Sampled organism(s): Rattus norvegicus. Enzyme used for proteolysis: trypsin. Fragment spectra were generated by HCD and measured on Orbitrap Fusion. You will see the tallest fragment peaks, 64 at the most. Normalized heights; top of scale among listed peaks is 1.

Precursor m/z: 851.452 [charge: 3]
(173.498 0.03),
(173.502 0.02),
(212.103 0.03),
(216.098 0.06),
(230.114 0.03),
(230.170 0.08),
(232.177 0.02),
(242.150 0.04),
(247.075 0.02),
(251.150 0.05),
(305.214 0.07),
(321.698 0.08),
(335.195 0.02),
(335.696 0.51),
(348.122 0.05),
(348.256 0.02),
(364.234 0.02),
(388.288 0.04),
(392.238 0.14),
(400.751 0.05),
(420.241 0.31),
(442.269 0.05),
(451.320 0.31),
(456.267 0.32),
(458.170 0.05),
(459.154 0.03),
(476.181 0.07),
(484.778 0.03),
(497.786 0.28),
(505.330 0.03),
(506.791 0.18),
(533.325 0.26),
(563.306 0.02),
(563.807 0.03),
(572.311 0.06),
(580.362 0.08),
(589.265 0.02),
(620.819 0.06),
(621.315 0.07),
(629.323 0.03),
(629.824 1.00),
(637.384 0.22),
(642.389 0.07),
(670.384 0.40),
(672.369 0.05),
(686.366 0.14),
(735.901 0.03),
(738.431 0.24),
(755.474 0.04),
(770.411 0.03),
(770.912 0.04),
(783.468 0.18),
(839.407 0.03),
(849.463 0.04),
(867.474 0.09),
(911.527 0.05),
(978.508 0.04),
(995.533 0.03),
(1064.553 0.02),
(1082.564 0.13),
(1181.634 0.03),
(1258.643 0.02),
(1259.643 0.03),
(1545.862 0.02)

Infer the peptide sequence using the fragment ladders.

Given a precursor m/z of 851.452 and a charge of 3+, the neutral mass equals 2551.334 Da.

Here is the y series, read from the C-terminus and starting from water plus a proton (19.018):
y1 451.320: +432.302 = K(+304.21)
y2 580.362: +129.042 = E
y3 637.384: +57.022 = G
y4 738.431: +101.047 = T
y5 867.474: +129.043 = E
y6 995.533: +128.059 = Q
y7 1082.564: +87.031 = S
y8 1181.634: +99.070 = V
What remains between the final y ion and the whole peptide (MH+)? 1370.71 = an open gap

The b ions, taken from the N-terminus, build up from a proton (1.007):
b1 420.241: +419.234 = D with the terminal +304.21
b2 533.325: +113.084 = L/I
b3 670.384: +137.059 = H
b4 783.468: +113.084 = L/I
b5 911.527: +128.059 = Q
b(n) 1258.643: +347.116 = an open gap

Given the precursor mass, the b ion at 1258.643 and the y ion at 1181.634 break bonds that are 113.07 apart: L/I

Putting the steps together: (+304.21)-DLHLQ(347.116 Da)LVSQETGEK(+304.21). This is not a full sequence. I and L are not distinguished.

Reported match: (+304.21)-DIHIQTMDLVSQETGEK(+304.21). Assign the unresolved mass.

Gap 347.116 -> TMD (347.115)
The whole peptide comes to 2551.345 Da, against 2551.334 measured.

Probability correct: 99%
Interpreted peaks:
* 212.10 = int QT-H2O
* 216.10 = int SQ
* 230.11 = int QT
* 242.15 = int IQ
* 247.08 = int MD
* 251.15 = int IH
* 305.21 = cleaved tag
* 335.70 = b3 2+
* 348.12 = int TMD
* 364.23 = int IHI
* 392.24 = b4 2+
* 420.24 = b1
* 451.32 = y1
* 456.27 = b5 2+
* 476.18 = int QTMD
* 497.79 = b6-H2O 2+
* 505.33 = a2
* 506.79 = b6 2+
* 533.33 = b2
* 563.31 = b7-H2O 2+
* 563.81 = b7-H2O 2+ M+1
* 572.31 = b7 2+
* 580.36 = y2
* 620.82 = b8-H2O 2+
* 621.32 = b8-NH3 2+
* 629.82 = b8 2+
* 637.38 = y3
* 642.39 = a3
* 670.38 = b3
* 686.37 = b9 2+
* 735.90 = b10 2+
* 738.43 = y4
* 755.47 = a4
* 770.41 = b11-H2O 2+
* 770.91 = b11-H2O 2+ M+1
* 783.47 = b4
* 849.46 = y5-H2O
* 867.47 = y5
* 911.53 = b5
* 978.51 = y6-NH3
* 995.53 = y6
* 1064.55 = y7-H2O
* 1082.56 = y7
* 1181.63 = y8
* 1258.64 = b8
* 1259.64 = b8 M+1